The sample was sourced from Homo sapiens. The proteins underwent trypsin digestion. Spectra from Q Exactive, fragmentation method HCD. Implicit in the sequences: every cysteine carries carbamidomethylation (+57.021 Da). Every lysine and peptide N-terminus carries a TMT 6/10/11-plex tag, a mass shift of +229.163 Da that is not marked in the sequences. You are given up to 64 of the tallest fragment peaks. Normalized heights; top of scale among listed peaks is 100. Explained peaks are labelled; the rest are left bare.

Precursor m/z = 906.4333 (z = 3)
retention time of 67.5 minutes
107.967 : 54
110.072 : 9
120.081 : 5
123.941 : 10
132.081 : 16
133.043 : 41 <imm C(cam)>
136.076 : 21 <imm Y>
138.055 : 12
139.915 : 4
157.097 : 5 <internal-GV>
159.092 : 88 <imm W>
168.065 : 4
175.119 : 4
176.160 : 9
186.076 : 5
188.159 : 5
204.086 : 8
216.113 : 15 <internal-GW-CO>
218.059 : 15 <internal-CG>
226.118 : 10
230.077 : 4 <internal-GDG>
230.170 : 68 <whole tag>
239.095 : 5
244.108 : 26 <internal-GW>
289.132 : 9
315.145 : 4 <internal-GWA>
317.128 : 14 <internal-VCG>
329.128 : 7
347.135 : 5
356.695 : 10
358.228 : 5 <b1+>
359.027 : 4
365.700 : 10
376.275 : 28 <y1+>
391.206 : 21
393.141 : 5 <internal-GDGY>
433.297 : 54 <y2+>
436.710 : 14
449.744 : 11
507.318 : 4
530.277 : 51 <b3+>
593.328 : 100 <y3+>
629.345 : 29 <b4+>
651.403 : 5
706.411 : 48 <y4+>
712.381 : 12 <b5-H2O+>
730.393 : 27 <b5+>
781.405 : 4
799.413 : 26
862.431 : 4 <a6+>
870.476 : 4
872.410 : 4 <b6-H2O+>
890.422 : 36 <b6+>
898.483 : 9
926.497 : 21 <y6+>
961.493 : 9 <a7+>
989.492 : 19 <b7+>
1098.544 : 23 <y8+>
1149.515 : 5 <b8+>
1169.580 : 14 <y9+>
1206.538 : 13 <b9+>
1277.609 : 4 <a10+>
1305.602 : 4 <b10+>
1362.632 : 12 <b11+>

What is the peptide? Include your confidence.
QGDVTCVCGVGWAGDGYICGK
Estimated confidence: 0.99

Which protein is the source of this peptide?
Thrombospondin-4 (THBS4, P35443), residues 443 to 463.

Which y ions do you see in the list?
y1, y2, y3, y4, y6, y8 and y9.

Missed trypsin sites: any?
No, none.